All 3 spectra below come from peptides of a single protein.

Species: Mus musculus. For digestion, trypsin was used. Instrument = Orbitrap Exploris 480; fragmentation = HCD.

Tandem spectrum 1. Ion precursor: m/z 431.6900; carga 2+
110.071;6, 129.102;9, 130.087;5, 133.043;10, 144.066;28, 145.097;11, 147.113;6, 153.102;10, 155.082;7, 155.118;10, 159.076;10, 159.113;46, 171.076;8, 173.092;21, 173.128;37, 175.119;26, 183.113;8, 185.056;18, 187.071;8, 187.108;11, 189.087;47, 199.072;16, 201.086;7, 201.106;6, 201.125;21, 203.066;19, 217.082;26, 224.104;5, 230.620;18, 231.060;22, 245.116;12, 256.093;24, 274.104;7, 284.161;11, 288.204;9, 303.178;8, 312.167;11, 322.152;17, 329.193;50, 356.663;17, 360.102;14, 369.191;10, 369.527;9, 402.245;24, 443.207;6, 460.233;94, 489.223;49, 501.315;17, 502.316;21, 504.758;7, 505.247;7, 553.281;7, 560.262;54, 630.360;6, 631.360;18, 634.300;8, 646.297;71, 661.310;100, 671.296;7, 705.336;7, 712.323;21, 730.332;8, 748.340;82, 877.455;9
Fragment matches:
175.119 y1
460.233 y4
230.620 y4^2
646.297 y6
217.082 b2
274.104 b3
443.207 y4-NH3
199.072 b2-H2O
256.093 b3-H2O
189.087 a2
What it could be:
1. DTGEPMGR - probable

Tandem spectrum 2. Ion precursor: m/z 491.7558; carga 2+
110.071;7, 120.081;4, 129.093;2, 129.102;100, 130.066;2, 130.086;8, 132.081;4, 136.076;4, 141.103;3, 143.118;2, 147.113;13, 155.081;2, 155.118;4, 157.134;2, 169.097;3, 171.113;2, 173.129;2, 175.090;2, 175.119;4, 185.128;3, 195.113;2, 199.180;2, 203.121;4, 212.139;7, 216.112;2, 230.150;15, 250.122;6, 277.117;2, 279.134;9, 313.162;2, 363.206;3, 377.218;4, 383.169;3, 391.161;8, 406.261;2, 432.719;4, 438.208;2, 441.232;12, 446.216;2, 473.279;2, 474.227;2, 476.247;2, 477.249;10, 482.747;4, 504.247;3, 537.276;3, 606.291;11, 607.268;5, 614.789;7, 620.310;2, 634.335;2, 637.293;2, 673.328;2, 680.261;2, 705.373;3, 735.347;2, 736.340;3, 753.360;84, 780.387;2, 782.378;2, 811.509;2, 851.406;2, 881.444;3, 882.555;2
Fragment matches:
147.113 y1
250.122 y2
363.206 y3
477.249 y4
606.291 y5
753.360 y6
441.232 y7^2
230.150 b2
377.218 b3
620.310 b5
129.102 y1-H2O
130.086 y1-NH3
735.347 y6-H2O
736.340 y6-NH3
432.719 y7-NH3^2
212.139 b2-H2O
482.747 prec-H2O^2
277.117 int FE
391.161 int FEN
504.247 int FENL
120.081 imm F
What it could be:
1. TKFENLCK - confident

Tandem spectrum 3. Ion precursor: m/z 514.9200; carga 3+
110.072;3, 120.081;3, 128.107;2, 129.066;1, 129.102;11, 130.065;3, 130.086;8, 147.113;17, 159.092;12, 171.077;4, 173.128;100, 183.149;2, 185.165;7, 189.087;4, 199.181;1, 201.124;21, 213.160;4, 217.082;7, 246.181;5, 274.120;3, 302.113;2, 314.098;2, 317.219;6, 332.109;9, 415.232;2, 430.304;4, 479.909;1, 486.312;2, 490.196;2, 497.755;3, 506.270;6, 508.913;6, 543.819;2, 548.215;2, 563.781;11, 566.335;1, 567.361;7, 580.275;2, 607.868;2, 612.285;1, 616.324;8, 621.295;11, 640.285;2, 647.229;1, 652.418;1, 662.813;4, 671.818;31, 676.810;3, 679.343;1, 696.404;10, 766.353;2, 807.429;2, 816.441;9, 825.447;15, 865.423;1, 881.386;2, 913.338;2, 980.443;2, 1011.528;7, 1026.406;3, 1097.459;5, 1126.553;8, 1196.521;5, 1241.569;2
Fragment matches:
147.113 y1
246.181 y2
317.219 y3
430.304 y4
567.361 y5
696.404 y6
825.447 y7
1011.528 y8
506.270 y8^2
1126.553 y9
563.781 y9^2
621.295 y10^2
671.818 y11^2
201.124 b2
129.102 y1-H2O
130.086 y1-NH3
497.755 y8-NH3^2
612.285 y10-H2O^2
662.813 y11-H2O^2
640.285 b11-H2O^2
173.128 a2
508.913 prec-H2O^3
189.087 int TN(+0.98)-CO
217.082 int TN(+0.98)
274.120 int DW-CO
302.113 int DW
314.098 int TN(+0.98)D-H2O
332.109 int TN(+0.98)D
110.072 imm H
159.092 imm W
What it could be:
1. SLTN(+0.98)DWEEHLAVK - confident

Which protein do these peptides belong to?
Heat shock protein HSP 90-alpha (Hsp90aa1, P07901).

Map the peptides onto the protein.
DTGEPMGR (175-182), SLTNDWEEHLAVK (316-328), TKFENLCK (567-574).

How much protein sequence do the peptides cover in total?
The protein has 733 residues and they cover 29 of them (4%).